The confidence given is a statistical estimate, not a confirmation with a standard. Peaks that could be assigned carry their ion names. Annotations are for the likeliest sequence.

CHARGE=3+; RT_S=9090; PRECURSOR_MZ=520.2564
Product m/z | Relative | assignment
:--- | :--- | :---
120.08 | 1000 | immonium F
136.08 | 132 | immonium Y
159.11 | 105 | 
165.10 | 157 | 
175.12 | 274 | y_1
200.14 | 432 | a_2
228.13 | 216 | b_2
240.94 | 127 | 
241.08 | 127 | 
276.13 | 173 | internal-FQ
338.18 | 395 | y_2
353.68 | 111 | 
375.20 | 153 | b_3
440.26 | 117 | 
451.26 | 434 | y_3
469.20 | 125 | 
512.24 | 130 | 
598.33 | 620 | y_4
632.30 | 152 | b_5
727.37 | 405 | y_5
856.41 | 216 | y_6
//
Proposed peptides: {"NLFQEAEEFLYR": "99%"}
Modified residues: none
Precursor error: +0.6 ppm
Explained intensity: 82%
Bonds covered: 9 of 11
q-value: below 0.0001
Organism: Homo sapiens
Observed mass: 1557.747 Da
Peptide ends: one end was not made by the enzyme

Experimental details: Species sampled: Homo sapiens. Conditions of this sample: material: L-PRF conditioned medium; extract: conditioned medium, 3 kDa ultrafiltration. The proteins had been digested by trypsin. Fragmentation was carried out by HCD, with LTQ Orbitrap Elite as the instrument.